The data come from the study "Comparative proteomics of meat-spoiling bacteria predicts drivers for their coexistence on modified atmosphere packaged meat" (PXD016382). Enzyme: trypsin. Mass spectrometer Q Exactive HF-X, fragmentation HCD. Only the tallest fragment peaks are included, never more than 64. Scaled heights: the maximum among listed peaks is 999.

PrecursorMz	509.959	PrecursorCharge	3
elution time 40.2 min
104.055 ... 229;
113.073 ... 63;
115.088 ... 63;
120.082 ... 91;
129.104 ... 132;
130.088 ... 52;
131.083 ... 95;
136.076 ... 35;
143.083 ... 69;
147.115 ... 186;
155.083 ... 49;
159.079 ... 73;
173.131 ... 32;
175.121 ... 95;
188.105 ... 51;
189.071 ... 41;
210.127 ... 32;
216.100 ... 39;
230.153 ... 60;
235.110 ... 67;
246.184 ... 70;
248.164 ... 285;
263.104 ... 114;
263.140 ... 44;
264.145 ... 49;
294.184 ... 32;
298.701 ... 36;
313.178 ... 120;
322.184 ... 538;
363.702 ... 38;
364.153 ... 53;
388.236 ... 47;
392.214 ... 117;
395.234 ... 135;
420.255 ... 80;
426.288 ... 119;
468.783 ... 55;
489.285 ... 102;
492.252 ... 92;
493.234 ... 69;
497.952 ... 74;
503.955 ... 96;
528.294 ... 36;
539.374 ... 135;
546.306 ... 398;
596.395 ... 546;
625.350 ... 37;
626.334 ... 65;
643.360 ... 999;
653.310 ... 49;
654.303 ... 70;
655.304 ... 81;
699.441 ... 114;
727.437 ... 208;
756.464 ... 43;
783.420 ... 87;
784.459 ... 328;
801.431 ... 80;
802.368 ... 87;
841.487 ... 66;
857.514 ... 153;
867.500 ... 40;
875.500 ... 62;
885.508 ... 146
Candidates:
#1 RVIGIGMGTPGTVNR	almost certain
Mods: none; Molecular formula: C64H114N22O19S; Calculated mass: 1526.8351 Da; Explained intensity: 68%; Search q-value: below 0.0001
Peaks accounted for:
175.12: y1
388.24: y3
489.29: y4
546.31: y5
643.36: y6
322.18: y6 2+
801.43: y8
426.29: b4
539.37: b5
596.40: b6
298.70: b6 2+
727.44: b7
784.46: b8
885.51: b9
528.29: y5-H2O
625.35: y6-H2O
626.33: y6-NH3
313.18: y6-H2O 2+
363.70: y7-H2O 2+
783.42: y8-H2O
392.21: y8-H2O 2+
120.08: b2-NH3 2+
867.50: b9-H2O
699.44: a7
756.46: a8
857.51: a9
503.96: p-H2O 3+
131.08: internal-GT-CO
155.08: internal-PG
159.08: internal-GT
189.07: internal-GM
104.06: imm(M)